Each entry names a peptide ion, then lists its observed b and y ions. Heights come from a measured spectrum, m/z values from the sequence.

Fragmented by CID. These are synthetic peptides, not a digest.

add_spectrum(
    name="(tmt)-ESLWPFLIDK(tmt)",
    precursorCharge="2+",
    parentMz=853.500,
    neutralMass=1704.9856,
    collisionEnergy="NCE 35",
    Mz=np.array([359.213, 376.276, 446.245, 491.303, 559.329, 574.339, 604.387, 717.471, 745.408, 864.539, 961.592, 989.529, 1102.613, 1147.671, 1215.698, 1260.755, 1330.724, 1347.787]),
    h=np.array([9, 38, 13, 10, 40, 1, 12, 24, 73, 5, 100, 5, 10, 24, 10, 5, 32, 9]),
    ann=["b1", "y1", "b2", "y2", "b3", "y7++", "y3", "y4", "b4", "y5", "y6", "b6", "b7", "y7", "b8", "y8", "b9", "y9"]
)

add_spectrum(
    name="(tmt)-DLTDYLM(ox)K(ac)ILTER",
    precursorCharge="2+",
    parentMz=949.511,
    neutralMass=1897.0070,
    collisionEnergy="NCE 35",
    Mz=np.array([304.162, 345.197, 405.209, 458.281, 518.293, 531.305, 559.329, 631.377, 634.326, 674.356, 690.868, 801.483, 837.419, 950.503, 1061.602, 1097.539, 1224.666, 1267.644, 1339.693, 1380.728, 1440.740, 1493.812, 1553.824, 1594.860, 1723.903]),
    h=np.array([2, 17, 6, 10, 10, 2, 12, 11, 4, 100, 1, 9, 19, 3, 4, 3, 51, 3, 4, 10, 10, 7, 5, 1, 6]),
    ann=["y2", "b1", "y3", "b2", "y4", "y8++", "b3", "y5", "b8++", "b4", "b9++", "y6", "b5", "b6", "y8", "b7", "y9", "b8", "y10", "b9", "y11", "b10", "y12", "b11", "b12"]
)

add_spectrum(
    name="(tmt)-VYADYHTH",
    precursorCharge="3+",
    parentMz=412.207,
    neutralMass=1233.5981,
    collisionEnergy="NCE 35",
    Mz=np.array([129.066, 156.077, 197.595, 257.124, 279.127, 329.239, 336.640, 372.159, 394.183, 453.691, 489.748, 492.302, 540.272, 557.247, 563.339, 672.274, 678.366, 743.311, 841.429]),
    h=np.array([1, 6, 7, 12, 100, 13, 13, 6, 36, 1, 9, 23, 12, 10, 15, 9, 69, 2, 5]),
    ann=["y2++", "y1", "y3++", "y2", "y4++", "b1", "y5++", "y6++", "y3", "y7++", "b6++", "b2", "b7++", "y4", "b3", "y5", "b4", "y6", "b5"]
)

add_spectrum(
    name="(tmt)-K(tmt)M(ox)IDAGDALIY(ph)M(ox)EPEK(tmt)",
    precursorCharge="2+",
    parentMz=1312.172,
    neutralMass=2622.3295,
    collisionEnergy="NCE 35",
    Mz=np.array([376.276, 505.318, 587.428, 602.371, 638.852, 731.414, 734.464, 847.548, 878.449, 945.444, 962.575, 1011.490, 1033.612, 1060.016, 1090.633, 1121.479, 1124.538, 1205.660, 1234.563, 1276.697, 1347.647, 1389.781, 1418.684, 1502.865, 1533.711, 1590.732, 1661.770, 1745.895, 1776.797, 1889.880, 1892.930]),
    h=np.array([6, 2, 13, 42, 1, 8, 4, 4, 5, 5, 80, 3, 11, 6, 11, 22, 3, 100, 20, 20, 11, 14, 71, 19, 4, 11, 58, 3, 5, 2, 2]),
    ann=["y1", "y2", "b1", "y3", "b8++", "y4", "b2", "b3", "y5", "y14++", "b4", "b13++", "b5", "b14++", "b6", "y6", "b15++", "b7", "y7", "b8", "y8", "b9", "y9", "b10", "y10", "y11", "y12", "b11", "y13", "y14", "b12"]
)

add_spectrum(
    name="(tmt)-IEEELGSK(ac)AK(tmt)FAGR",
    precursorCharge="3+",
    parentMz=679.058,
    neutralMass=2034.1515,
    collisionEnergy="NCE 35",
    Mz=np.array([232.140, 303.178, 343.254, 404.256, 439.774, 450.246, 472.297, 524.827, 568.343, 596.854, 601.339, 614.835, 653.396, 717.917, 730.382, 782.438, 793.464, 807.504, 843.466, 846.960, 866.998, 878.541, 900.488, 902.516, 931.027, 987.520, 1048.646, 1135.678, 1157.625, 1192.700, 1228.662, 1305.784]),
    h=np.array([3, 3, 18, 5, 6, 11, 26, 9, 13, 21, 26, 2, 100, 28, 47, 47, 45, 9, 18, 77, 25, 10, 17, 22, 60, 11, 4, 3, 3, 6, 3, 1]),
    ann=["y2", "y3", "b1", "y5++", "y6++", "y4", "b2", "y7++", "y8++", "y9++", "b3", "b9++", "y10++", "y11++", "b4", "y12++", "b10++", "y5", "b5", "y13++", "b11++", "y6", "b6", "b12++", "b13++", "b7", "y7", "y8", "b8", "y9", "b9", "y10"]
)

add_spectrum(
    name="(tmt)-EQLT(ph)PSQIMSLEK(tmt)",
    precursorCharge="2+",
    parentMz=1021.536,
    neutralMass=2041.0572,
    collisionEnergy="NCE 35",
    Mz=np.array([359.213, 376.276, 475.283, 487.271, 505.318, 539.312, 582.828, 600.355, 618.402, 705.434, 721.862, 778.404, 781.369, 836.475, 842.433, 878.422, 949.559, 965.454, 1077.618, 1093.513, 1164.650, 1206.597, 1261.702, 1337.637, 1424.669, 1442.716, 1555.800, 1666.796]),
    h=np.array([3, 13, 1, 6, 6, 1, 1, 10, 6, 8, 1, 4, 3, 8, 7, 6, 15, 9, 5, 3, 3, 5, 100, 3, 3, 4, 2, 6]),
    ann=["b1", "y1", "y6++", "b2", "y2", "y7++", "y8++", "b3", "y3", "y4", "y10++", "y11++", "b4", "y5", "y12++", "b5", "y6", "b6", "y7", "b7", "y8", "b8", "y9", "b9", "b10", "y10", "y11", "b12"]
)

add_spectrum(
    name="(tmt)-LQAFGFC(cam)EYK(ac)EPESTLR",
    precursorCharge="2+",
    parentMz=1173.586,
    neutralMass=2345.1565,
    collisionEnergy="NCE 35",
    Mz=np.array([343.254, 471.313, 476.283, 501.267, 542.350, 605.325, 647.320, 689.418, 702.378, 727.335, 746.440, 758.379, 800.869, 822.900, 829.380, 831.421, 871.427, 893.508, 902.914, 938.433, 979.464, 1001.526, 1002.462, 1029.988, 1053.539, 1086.530, 1164.589, 1182.582, 1293.632, 1345.645, 1453.663, 1515.750, 1600.731, 1644.793, 1657.753, 1804.821, 1870.888, 1875.858, 1957.920]),
    h=np.array([9, 37, 19, 2, 27, 6, 3, 30, 100, 11, 19, 4, 7, 4, 4, 17, 4, 22, 6, 5, 2, 24, 16, 7, 18, 6, 18, 16, 16, 16, 23, 27, 12, 59, 30, 17, 8, 15, 1]),
    ann=["b1", "b2", "y4", "y8++", "b3", "y5", "y10++", "b4", "y6", "y11++", "b5", "b10++", "y12++", "b11++", "y13++", "y7", "b12++", "b6", "y14++", "y15++", "b14++", "y8", "y16++", "b15++", "b7", "b16++", "y9", "b8", "y10", "b9", "y11", "b10", "y12", "b11", "y13", "y14", "b13", "y15", "b14"]
)

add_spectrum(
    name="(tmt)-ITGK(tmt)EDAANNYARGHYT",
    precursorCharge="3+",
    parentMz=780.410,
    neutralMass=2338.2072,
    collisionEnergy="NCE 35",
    Mz=np.array([343.254, 429.794, 444.302, 477.209, 494.316, 551.829, 587.348, 619.289, 622.866, 633.310, 676.803, 679.888, 704.347, 736.909, 741.324, 818.441, 853.959, 858.581, 867.411, 919.953, 932.010, 948.464, 960.521, 981.454, 987.624, 998.987, 1029.050, 1095.497, 1102.651, 1166.534, 1237.571, 1244.725, 1352.598]),
    h=np.array([4, 2, 1, 3, 6, 100, 8, 4, 10, 3, 10, 6, 3, 8, 28, 5, 5, 1, 7, 2, 6, 6, 3, 4, 2, 16, 7, 4, 3, 3, 27, 1, 2]),
    ann=["b1", "b4++", "b2", "y4", "b5++", "b6++", "b7++", "y11++", "b8++", "y5", "y12++", "b9++", "y6", "b10++", "y13++", "b11++", "b12++", "b4", "y7", "y14++", "b13++", "y15++", "b14++", "y8", "b5", "y16++", "b15++", "y9", "b6", "y10", "y11", "b8", "y12"]
)

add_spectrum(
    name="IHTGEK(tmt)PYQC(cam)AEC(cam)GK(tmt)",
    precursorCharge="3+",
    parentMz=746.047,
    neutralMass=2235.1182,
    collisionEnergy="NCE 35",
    Mz=np.array([251.150, 352.198, 376.276, 433.297, 448.264, 477.223, 496.790, 538.262, 541.252, 578.322, 593.328, 622.784, 642.351, 671.310, 722.370, 757.885, 793.408, 822.406, 849.939, 895.520, 902.421, 914.460, 930.932, 942.971, 953.438, 992.573, 993.495, 1081.497, 1155.636, 1244.560, 1283.695, 1341.613]),
    h=np.array([12, 2, 3, 11, 6, 8, 3, 3, 2, 5, 21, 15, 12, 16, 28, 5, 11, 20, 18, 10, 9, 4, 2, 61, 11, 9, 100, 3, 1, 2, 1, 8]),
    ann=["b2", "b3", "y1", "y2", "b6++", "y6++", "b7++", "b5", "y7++", "b8++", "y3", "y8++", "b9++", "y9++", "y4", "b11++", "y5", "b12++", "y10++", "b6", "b13++", "y11++", "b14++", "y12++", "y6", "b7", "y13++", "y7", "b8", "y8", "b9", "y9"]
)

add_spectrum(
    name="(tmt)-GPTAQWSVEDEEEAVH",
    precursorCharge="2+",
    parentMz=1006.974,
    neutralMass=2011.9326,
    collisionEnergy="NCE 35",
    Mz=np.array([326.182, 455.225, 479.193, 485.292, 556.329, 584.267, 684.388, 713.310, 828.337, 870.467, 957.499, 1056.568, 1143.480, 1185.610, 1300.637, 1329.559, 1429.680, 1457.618, 1528.655, 1558.722, 1687.765, 1726.755, 1758.802, 1857.870]),
    h=np.array([4, 5, 2, 15, 22, 7, 60, 17, 10, 82, 48, 92, 13, 67, 64, 9, 32, 2, 2, 21, 26, 3, 45, 100]),
    ann=["y3", "y4", "y8++", "b3", "b4", "y5", "b5", "y6", "y7", "b6", "b7", "b8", "y10", "b9", "b10", "y11", "b11", "y12", "y13", "b12", "b13", "y15", "b14", "b15"]
)

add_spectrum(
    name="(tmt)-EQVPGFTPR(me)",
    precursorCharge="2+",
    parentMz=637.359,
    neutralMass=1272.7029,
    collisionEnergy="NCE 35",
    Mz=np.array([189.135, 286.187, 359.213, 387.235, 487.271, 534.303, 586.340, 591.325, 683.393, 688.378, 740.414, 787.446, 887.482, 915.505, 988.530, 1085.583]),
    h=np.array([3, 6, 28, 2, 68, 6, 100, 16, 3, 98, 13, 18, 24, 25, 36, 3]),
    ann=["y1", "y2", "b1", "y3", "b2", "y4", "b3", "y5", "b4", "y6", "b5", "y7", "b6", "y8", "b7", "b8"]
)

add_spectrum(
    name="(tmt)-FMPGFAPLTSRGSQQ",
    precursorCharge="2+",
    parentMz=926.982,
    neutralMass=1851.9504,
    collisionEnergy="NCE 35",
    Mz=np.array([377.239, 487.257, 508.279, 575.290, 605.332, 624.820, 662.322, 673.347, 717.892, 738.867, 746.403, 763.369, 789.919, 809.422, 853.948, 876.453, 880.459, 973.506, 977.512, 1044.543, 1090.596, 1191.612, 1248.633, 1278.675, 1345.686, 1476.726, 1578.830]),
    h=np.array([34, 1, 43, 2, 1, 2, 8, 5, 11, 4, 4, 5, 4, 20, 36, 7, 31, 31, 3, 16, 5, 9, 7, 1, 100, 20, 1]),
    ann=["b1", "y9++", "b2", "y5", "b3", "y12++", "y6", "y13++", "b11++", "y14++", "b12++", "y7", "b13++", "b5", "b14++", "y8", "b6", "y9", "b7", "y10", "b8", "y11", "y12", "b10", "y13", "y14", "b13"]
)

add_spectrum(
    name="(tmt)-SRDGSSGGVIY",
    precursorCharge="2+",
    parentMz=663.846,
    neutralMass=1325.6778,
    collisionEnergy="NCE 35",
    Mz=np.array([295.165, 317.202, 410.212, 438.722, 467.233, 473.303, 505.749, 508.277, 516.767, 573.309, 588.330, 645.352, 739.362, 876.437, 933.459, 1010.490, 1032.527, 1145.611]),
    h=np.array([12, 1, 3, 5, 18, 3, 1, 6, 100, 93, 26, 3, 4, 2, 9, 1, 44, 6]),
    ann=["y2", "b1", "b6++", "b7++", "b8++", "b2", "y10++", "y5", "b9++", "b10++", "b3", "b4", "y8", "b7", "b8", "y10", "b9", "b10"]
)